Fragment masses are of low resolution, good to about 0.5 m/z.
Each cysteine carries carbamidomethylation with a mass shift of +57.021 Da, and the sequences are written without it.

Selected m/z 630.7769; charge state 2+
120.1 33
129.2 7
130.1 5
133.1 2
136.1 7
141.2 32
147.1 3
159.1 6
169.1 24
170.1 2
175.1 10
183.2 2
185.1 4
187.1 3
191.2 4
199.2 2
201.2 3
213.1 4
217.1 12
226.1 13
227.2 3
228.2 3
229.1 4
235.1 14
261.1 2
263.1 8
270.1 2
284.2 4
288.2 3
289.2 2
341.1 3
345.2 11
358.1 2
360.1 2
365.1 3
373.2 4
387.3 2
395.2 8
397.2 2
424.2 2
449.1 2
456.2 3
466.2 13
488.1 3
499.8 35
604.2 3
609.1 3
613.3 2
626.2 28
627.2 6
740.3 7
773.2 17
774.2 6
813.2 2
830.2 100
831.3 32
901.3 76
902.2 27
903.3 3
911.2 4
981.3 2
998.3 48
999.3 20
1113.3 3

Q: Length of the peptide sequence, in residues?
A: Residue count: 11.

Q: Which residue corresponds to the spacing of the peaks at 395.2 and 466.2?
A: A residue mass of 71.0, that of alanine (A), matches the observed gap of 71.0.

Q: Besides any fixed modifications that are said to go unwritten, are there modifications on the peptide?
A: The answer is no.

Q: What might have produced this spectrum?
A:
- FDPAGFCAGYR (confidence 99%)

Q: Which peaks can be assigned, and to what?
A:
immonium Y: 136.1
y1: 175.1
a2: 235.1
b2: 263.1
b3: 360.1
y3: 395.2
y4-17: 449.1
y4: 466.2
b5: 488.1
y9^2+: 499.8
y5-17: 609.1
y5: 626.2
y5 isotope: 627.2
y6: 773.2
y6 isotope: 774.2
y7-17: 813.2
y7: 830.2
y7 isotope: 831.3
y8: 901.3
y8 isotope: 902.2
y9-17: 981.3
y9: 998.3
y9 isotope: 999.3